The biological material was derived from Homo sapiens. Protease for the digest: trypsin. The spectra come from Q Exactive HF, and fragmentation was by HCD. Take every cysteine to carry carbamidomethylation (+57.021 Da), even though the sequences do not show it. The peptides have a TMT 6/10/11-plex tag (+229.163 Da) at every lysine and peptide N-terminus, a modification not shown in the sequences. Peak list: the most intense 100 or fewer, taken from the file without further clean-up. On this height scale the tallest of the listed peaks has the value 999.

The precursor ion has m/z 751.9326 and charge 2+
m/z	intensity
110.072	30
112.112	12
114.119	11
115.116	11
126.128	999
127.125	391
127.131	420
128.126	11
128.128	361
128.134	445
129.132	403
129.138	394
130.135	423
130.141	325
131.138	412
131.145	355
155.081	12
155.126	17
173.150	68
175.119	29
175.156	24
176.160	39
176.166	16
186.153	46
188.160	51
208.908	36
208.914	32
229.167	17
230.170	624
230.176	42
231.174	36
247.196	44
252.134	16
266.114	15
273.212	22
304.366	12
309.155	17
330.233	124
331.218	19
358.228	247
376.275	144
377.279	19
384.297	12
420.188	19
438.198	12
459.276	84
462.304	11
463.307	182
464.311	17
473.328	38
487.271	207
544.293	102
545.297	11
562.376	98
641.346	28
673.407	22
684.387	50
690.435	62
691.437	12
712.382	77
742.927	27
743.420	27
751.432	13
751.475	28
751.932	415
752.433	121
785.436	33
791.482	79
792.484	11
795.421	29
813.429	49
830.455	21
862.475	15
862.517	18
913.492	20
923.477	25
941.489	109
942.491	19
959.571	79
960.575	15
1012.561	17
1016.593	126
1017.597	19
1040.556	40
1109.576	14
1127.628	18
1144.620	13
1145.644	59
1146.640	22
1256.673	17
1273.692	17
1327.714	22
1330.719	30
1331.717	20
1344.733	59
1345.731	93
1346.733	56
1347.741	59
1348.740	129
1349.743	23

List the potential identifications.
{"QEGPATQVSK": "almost certain"}

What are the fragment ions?
376.28,y1
463.31,y2
562.38,y3
690.44,y4
791.48,y5
862.52,y6
959.57,y7
1016.59,y8
1145.64,y9
358.23,b1
487.27,b2
544.29,b3
641.35,b4
712.38,b5
813.43,b6
941.49,b7
1040.56,b8
673.41,y4-NH3
1127.63,y9-H2O
795.42,b6-H2O
923.48,b7-H2O
1109.58,b9-H2O
330.23,a1
459.28,a2
684.39,a5
785.44,a6
913.49,a7
1012.56,a8
742.93,p-H2O^2
743.42,p-NH3^2
751.93,p^2
155.08,internal GP
230.17,intact tag
126.13,tag reporter
127.13,tag reporter
127.13,tag reporter
128.13,tag reporter
128.13,tag reporter
128.13,tag reporter
129.13,tag reporter
129.14,tag reporter
130.14,tag reporter
130.14,tag reporter
131.14,tag reporter
131.15,tag reporter
231.17,intact tag M+1
377.28,y1 M+1
464.31,y2 M+1
545.30,b3 M+1
691.44,y4 M+1
752.43,p^2 M+1
792.48,y5 M+1
942.49,b7 M+1
960.58,y7 M+1
1017.60,y8 M+1
1146.64,y9 M+1

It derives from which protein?
Treacle protein (TCOF1, Q13428), residues 1055 to 1064.

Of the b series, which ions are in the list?
b1, b2, b3, b4, b5, b6, b7 and b8.

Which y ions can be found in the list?
y1, y2, y3, y4, y5, y6, y7, y8 and y9.

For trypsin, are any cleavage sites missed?
None were missed.